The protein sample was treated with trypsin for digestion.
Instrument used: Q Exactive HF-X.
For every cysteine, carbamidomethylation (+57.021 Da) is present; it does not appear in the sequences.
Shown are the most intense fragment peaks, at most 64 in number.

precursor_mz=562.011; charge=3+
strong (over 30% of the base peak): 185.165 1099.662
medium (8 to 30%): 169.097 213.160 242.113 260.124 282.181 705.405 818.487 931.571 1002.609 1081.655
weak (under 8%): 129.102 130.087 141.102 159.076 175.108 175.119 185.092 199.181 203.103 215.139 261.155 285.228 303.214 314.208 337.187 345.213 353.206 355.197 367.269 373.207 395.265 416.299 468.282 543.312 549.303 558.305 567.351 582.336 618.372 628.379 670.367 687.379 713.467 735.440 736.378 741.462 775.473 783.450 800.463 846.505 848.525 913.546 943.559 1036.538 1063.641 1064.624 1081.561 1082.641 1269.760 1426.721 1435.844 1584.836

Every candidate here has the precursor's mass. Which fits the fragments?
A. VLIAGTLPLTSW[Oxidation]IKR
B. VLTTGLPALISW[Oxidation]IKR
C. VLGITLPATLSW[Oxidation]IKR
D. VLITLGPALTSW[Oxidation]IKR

VLTTGLPALISW[Oxidation]IKR, choice B. Per candidate, the matched b and y ions number 7 for A, 13 for B, 8 for C and 7 for D.

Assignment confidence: 90%
Labelled peaks: PA-CO internal 141.102, TG internal 159.076, PA internal 169.097, TT-CO internal 175.108, y1 175.119, TT-H2O internal 185.092, a2 185.165, TT internal 203.103, b2 213.160, LT internal 215.139, TTG-H2O internal 242.113, TTG internal 260.124, LPA internal 282.181, y2 303.214, b3 314.208, y5++ 353.206, LTTG internal 373.207, LPAL internal 395.265, y3 416.299, b6-H2O 567.351, y4 618.372, y5 705.405, b8-H2O 735.440, y6 818.487, b9-H2O 848.525, y7 931.571, y8 1002.609, y9-H2O 1081.655, y9-NH3 1082.641, y9 1099.662, y11 1269.760